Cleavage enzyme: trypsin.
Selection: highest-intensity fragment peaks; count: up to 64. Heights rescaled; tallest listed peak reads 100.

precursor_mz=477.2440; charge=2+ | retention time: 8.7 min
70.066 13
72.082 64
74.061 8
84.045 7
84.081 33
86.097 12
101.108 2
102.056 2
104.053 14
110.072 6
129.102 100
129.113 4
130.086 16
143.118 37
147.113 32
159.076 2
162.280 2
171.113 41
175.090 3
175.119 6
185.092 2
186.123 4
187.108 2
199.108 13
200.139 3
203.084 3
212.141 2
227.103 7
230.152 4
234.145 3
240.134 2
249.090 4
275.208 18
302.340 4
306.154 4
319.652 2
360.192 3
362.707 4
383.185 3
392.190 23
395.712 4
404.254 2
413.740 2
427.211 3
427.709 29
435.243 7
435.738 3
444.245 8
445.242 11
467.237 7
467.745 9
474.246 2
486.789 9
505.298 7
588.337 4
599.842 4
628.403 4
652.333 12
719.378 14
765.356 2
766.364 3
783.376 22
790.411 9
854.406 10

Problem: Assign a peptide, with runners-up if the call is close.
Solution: VAMM(+15.99)TEKK, probability 99%

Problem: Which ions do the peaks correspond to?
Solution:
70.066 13 n/a
72.082 64 immonium V
74.061 8 immonium T
84.045 7 immonium E-H2O
84.081 33 immonium K-NH3
86.097 12 n/a
101.108 2 immonium K
102.056 2 immonium E
104.053 14 immonium M
110.072 6 n/a
129.102 100 y1-H2O
129.113 4 n/a
130.086 16 y1-NH3
143.118 37 a2
147.113 32 y1
159.076 2 n/a
162.280 2 n/a
171.113 41 b2
175.090 3 int(AM-CO)
175.119 6 n/a
185.092 2 n/a
186.123 4 n/a
187.108 2 n/a
199.108 13 n/a
200.139 3 n/a
203.084 3 int(AM)
212.141 2 n/a
227.103 7 n/a
230.152 4 n/a
234.145 3 n/a
240.134 2 n/a
249.090 4 int(M(+15.99)T)
275.208 18 y2
302.340 4 n/a
306.154 4 n/a
319.652 2 n/a
360.192 3 y6-CH4SO++
362.707 4 n/a
383.185 3 y6-H2O++
392.190 23 y6++
395.712 4 y7-CH4SO++
404.254 2 y3
413.740 2 n/a
427.211 3 n/a
427.709 29 y7++
435.243 7 n/a
435.738 3 n/a
444.245 8 n/a
445.242 11 prec-CH4SO++
467.237 7 n/a
467.745 9 n/a
474.246 2 n/a
486.789 9 n/a
505.298 7 y4
588.337 4 y5-CH4SO
599.842 4 n/a
628.403 4 n/a
652.333 12 y5
719.378 14 y6-CH4SO
765.356 2 n/a
766.364 3 n/a
783.376 22 y6
790.411 9 y7-CH4SO
854.406 10 y7

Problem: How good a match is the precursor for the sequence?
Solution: By calculation the m/z is 477.2434, which means an error of +1.3 ppm.

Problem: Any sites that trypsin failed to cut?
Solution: Cleavage was missed after K7, for a total of 1.

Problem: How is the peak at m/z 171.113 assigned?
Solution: Peak at m/z 171.113, assigned b2: the first 2 residues (VA), charge 1+.